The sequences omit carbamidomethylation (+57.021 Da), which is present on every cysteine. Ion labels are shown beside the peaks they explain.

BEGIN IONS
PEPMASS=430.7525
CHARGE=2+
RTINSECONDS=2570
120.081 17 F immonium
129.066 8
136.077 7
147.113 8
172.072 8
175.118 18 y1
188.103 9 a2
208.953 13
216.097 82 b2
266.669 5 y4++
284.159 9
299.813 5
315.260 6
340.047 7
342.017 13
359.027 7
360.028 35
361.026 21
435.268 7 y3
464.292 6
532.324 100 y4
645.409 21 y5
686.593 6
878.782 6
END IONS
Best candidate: TNIPFLR (confidence 95%)
Modified residues: none
Molecular formula: C40H65N11O10
Mass error: -1.3 ppm
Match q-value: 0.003
From protein: Biotin carboxylase (lpg1829, Q5ZUG9)
Location: 440-446
Organism: Legionella pneumophila

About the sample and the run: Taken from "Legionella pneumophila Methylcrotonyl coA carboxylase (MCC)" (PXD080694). Species listed for the study: Legionella pneumophila subsp. pneumophila and Legionella pneumophila subsp. pneumophila str. Philadelphia 1. Sample details: strain: Philadelphia 1 (ATCC 33152); extract: StrepXT affinity purification, SDS-PAGE gel band. Proteolysis was carried out with trypsin. The mass spectrometer was Orbitrap Exploris 240.